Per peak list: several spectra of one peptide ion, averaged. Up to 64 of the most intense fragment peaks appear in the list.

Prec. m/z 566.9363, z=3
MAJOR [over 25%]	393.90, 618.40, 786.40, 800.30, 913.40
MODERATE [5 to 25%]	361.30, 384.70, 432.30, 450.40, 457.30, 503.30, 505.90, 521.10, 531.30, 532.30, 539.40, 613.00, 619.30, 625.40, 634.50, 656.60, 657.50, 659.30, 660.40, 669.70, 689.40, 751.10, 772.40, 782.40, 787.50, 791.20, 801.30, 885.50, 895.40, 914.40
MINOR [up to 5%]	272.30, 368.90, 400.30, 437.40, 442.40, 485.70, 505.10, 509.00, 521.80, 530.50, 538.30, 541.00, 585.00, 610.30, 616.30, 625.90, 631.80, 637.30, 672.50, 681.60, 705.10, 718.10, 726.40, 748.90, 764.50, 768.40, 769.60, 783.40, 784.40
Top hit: EC[Carbamidomethyl]FEAYLPASVAWR
Match confidence: firm, 99%
Modifications: carbamidomethylation on C2; Molecular formula: C78H111N19O22S; Organism: Escherichia coli
Assigned peaks: 361.30 = y2, 432.30 = y3, 531.30 = y4, 618.40 = y5, 689.40 = y6, 786.40 = y7, 393.90 = y7(2+), 450.40 = y8(2+), 637.30 = b5, 800.30 = b6, 913.40 = b7, 457.30 = b7(2+), 505.90 = b8(2+), 634.50 = b11(2+), 669.70 = b12(2+), 384.70 = y7-H2O(2+), 782.40 = b6-H2O, 895.40 = b7-H2O, 625.40 = b11-H2O(2+), 532.30 = y4+i, 619.30 = y5+i, 783.40 = b6-H2O+i, 787.50 = y7+i, 801.30 = b6+i, 914.40 = b7+i

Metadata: Organism(s): Escherichia coli. Fragmentation used: CID. Fragment tolerance: 0.5 m/z.